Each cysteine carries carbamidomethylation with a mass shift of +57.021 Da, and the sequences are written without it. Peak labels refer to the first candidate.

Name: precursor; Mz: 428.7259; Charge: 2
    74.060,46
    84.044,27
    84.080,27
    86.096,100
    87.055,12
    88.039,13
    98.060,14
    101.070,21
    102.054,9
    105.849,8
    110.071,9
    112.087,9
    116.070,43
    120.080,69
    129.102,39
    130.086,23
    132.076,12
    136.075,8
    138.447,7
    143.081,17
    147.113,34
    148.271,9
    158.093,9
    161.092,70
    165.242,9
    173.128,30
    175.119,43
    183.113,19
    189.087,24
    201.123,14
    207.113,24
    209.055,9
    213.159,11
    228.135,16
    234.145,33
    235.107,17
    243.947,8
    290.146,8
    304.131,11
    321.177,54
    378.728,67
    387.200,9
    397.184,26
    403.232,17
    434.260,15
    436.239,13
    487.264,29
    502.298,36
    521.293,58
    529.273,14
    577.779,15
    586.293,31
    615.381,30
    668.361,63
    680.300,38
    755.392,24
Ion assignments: y(1) 147.113, y(2) 234.145, y(3) 321.177, y(4) 434.260, y(5) 521.293, y(6) 668.361, y(7) 755.392, b(2) 189.087, y(1)-H2O 129.102, y(1)-NH3 130.086, a(1) 74.060, a(2) 161.092, internal-SL-CO 173.128, internal-SL-H2O 183.113, internal-SL 201.123, internal-SF-CO 207.113, internal-SF 235.107, imm. K-NH3 84.080, imm. L/I 86.096, imm. F 120.080
Match: TSFSLSSK
Posterior probability: 0.99
Elemental formula: C37H61N9O14
Calculated monoisotopic mass: 855.4338 Da
Precursor error: +4.0 ppm
Cleavages seen: 7 of 7
Protein: SnoRNA binding domain-containing protein (TGME49_244100, A0A125YM09)
Residues: 300-307
Observed mass: 855.437 Da

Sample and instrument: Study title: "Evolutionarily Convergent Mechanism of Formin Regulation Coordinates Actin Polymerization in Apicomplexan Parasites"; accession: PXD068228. Taxonomy: Toxoplasma gondii ME49. Sample details: strain: ME49; extract: in-gel tryptic digest. The proteins were cleaved with trypsin. Instrument | Orbitrap Eclipse.